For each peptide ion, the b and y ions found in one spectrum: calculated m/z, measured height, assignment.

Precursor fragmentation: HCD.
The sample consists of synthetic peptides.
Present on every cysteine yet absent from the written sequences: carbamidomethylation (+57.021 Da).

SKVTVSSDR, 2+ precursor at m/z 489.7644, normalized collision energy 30
<peaks>
175.119	14 y1;
216.134	51 b2;
315.203	28 b3;
377.178	4 y3;
416.250	5 b4;
446.248	7 y8(2+);
464.210	23 y4;
515.319	3 b5;
563.278	22 y5;
664.326	100 y6;
763.394	98 y7
</peaks>

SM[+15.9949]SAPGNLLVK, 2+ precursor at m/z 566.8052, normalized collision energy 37
<peaks>
147.113	17 y1;
235.075	67 b2;
246.181	12 y2;
322.107	28 b3;
359.265	15 y3;
370.737	16 y7(2+);
393.144	3 b4;
472.349	8 y4;
586.392	4 y5;
643.414	10 y6;
661.261	2 b7;
740.466	100 y7;
811.504	12 y8;
898.536	28 y9
</peaks>

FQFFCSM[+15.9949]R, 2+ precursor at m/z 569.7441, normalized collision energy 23
<peaks>
175.119	2 y1;
276.134	69 b2;
409.186	5 y3;
423.203	14 b3;
432.181	6 y6(2+);
496.210	8 y7(2+);
569.217	13 y4;
716.285	30 y5;
863.354	100 y6;
991.412	1 y7
</peaks>

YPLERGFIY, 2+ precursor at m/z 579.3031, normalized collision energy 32
<peaks>
182.081	48 y1;
261.123	14 b2;
295.165	11 y2;
432.224	11 b7(2+);
488.766	6 b8(2+);
497.771	64 y8(2+);
655.356	8 y5;
659.351	2 b5;
784.399	37 y6;
863.441	40 b7;
897.483	100 y7;
976.525	19 b8;
994.536	79 y8
</peaks>

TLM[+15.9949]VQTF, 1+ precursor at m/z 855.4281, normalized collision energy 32
<peaks>
166.086	20 y1;
215.139	21 b2;
267.134	10 y2;
362.174	100 b3;
395.193	8 y3;
461.243	27 b4;
589.301	4 b5;
641.296	3 y5;
690.349	5 b6
</peaks>

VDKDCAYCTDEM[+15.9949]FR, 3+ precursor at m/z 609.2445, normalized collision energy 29
<peaks>
175.119	16 y1;
215.103	8 b2;
299.636	9 y4(2+);
309.631	2 b5(2+);
322.187	12 y2;
343.198	2 b3;
345.150	7 b6(2+);
357.150	2 y5(2+);
426.681	4 b7(2+);
458.225	12 b4;
469.223	19 y3;
487.689	14 y7(2+);
598.265	44 y4;
618.255	15 b5;
689.292	73 b6;
713.292	63 y5;
806.315	15 y12(2+);
814.340	100 y6;
852.356	33 b7;
863.829	22 y13(2+);
974.371	60 y7;
1012.386	3 b8;
1137.434	10 y8
</peaks>

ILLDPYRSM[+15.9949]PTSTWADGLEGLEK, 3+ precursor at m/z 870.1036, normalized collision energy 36
<peaks>
147.113	14 y1;
227.175	100 b2;
276.155	22 y2;
340.259	4 b3;
389.239	12 y3;
446.261	52 y4;
455.286	8 b4;
575.304	25 y5;
688.388	7 y6;
745.409	46 y7;
860.436	27 y8;
931.473	35 y9;
1077.512	18 y19(2+);
1105.571	8 b9;
1117.552	16 y10;
1135.026	4 y20(2+);
1191.568	3 y21(2+);
1218.600	6 y11;
1305.632	8 y12;
1406.680	3 y13;
1491.751	2 b13;
1503.733	5 y14
</peaks>

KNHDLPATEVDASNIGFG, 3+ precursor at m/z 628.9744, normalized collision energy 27
<peaks>
223.108	61 y2;
280.129	18 y3;
353.188	2 b6(2+);
380.204	1 b3;
388.706	4 b7(2+);
393.213	5 y4;
439.230	4 b8(2+);
495.231	6 b4;
503.751	12 b9(2+);
553.285	12 b10(2+);
608.315	18 b5;
610.799	19 b11(2+);
646.318	28 b12(2+);
665.325	3 y7;
689.833	25 b13(2+);
705.368	1 b6;
746.855	100 b14(2+);
776.405	4 b7;
803.397	33 b15(2+);
831.908	97 b16(2+);
877.453	4 b8;
1006.495	4 b9;
1105.564	3 b10;
1220.591	2 b11;
1291.628	1 b12
</peaks>

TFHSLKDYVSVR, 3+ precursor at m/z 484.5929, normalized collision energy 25
<peaks>
175.119	4 y1;
230.648	1 y4(2+);
249.123	12 b2;
274.187	2 y2;
312.179	2 y5(2+);
357.700	6 b6(2+);
361.219	44 y3;
386.182	13 b3;
415.214	11 b7(2+);
433.740	6 y7(2+);
460.288	32 y4;
473.214	4 b4;
490.282	4 y8(2+);
496.745	13 b8(2+);
533.798	35 y9(2+);
546.280	8 b9(2+);
586.298	6 b5;
589.796	1 b10(2+);
602.328	100 y10(2+);
623.351	20 y5;
675.862	9 y11(2+);
714.393	4 b6;
738.378	21 y6;
829.420	4 b7;
866.473	3 y7;
979.557	2 y8;
992.484	3 b8;
1066.589	2 y9
</peaks>

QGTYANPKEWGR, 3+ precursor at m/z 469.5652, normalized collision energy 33
<peaks>
175.119	23 y1;
186.087	12 b2;
232.140	9 y2;
338.182	10 y5(2+);
386.709	100 y6(2+);
418.220	39 y3;
443.730	27 y7(2+);
479.249	57 y8(2+);
547.262	88 y4;
560.780	48 y9(2+);
611.304	9 y10(2+);
639.815	8 y11(2+);
675.357	22 y5;
772.410	58 y6;
886.453	9 y7;
957.490	6 y8;
1120.553	1 y9
</peaks>

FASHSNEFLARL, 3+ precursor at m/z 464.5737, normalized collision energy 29
<peaks>
132.102	5 y1;
219.113	10 b2;
236.666	5 y4(2+);
288.203	5 y2;
310.200	3 y5(2+);
322.643	4 b6(2+);
359.240	78 y3;
387.164	10 b7(2+);
443.204	4 b4;
472.324	100 y4;
530.236	4 b5;
543.788	19 y9(2+);
587.304	19 y10(2+);
619.393	41 y5;
622.823	30 y11(2+);
644.279	8 b6;
748.435	6 y6;
773.321	35 b7;
862.478	8 y7;
920.390	8 b8;
949.510	21 y8;
1086.569	1 y9
</peaks>

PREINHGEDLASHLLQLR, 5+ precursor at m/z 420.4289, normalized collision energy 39
<peaks>
175.119	58 y1;
249.801	8 b6(3+);
254.161	22 b2;
288.203	30 y2;
305.669	8 b5(2+);
374.198	40 b6(2+);
383.204	20 b3;
390.248	35 y6(2+);
402.709	50 b7(2+);
416.262	38 y3;
433.764	12 y7(2+);
467.230	38 b8(2+);
469.283	8 y8(2+);
496.288	15 b4;
524.744	100 b9(2+);
529.346	98 y4;
581.286	10 b10(2+);
583.338	5 y10(2+);
610.331	100 b5;
616.805	5 b11(2+);
642.430	98 y5;
660.321	5 b12(2+);
747.390	8 b6;
779.489	10 y6;
866.521	5 y7;
1048.481	2 b9
</peaks>

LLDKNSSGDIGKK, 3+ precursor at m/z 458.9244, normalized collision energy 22
<peaks>
147.113	3 y1;
223.160	4 y4(2+);
227.175	14 b2;
280.674	1 y5(2+);
309.184	3 y6(2+);
332.229	6 y3;
342.202	1 b3;
352.701	2 y7(2+);
379.706	2 b7(2+);
396.217	1 y8(2+);
445.313	6 y4;
465.730	4 b9(2+);
517.285	7 y10(2+);
560.340	3 y5;
574.799	100 y11(2+);
617.362	11 y6;
631.341	50 y12(2+);
671.372	2 b6;
704.394	2 y7;
758.404	1 b7;
905.469	2 y9;
930.453	4 b9
</peaks>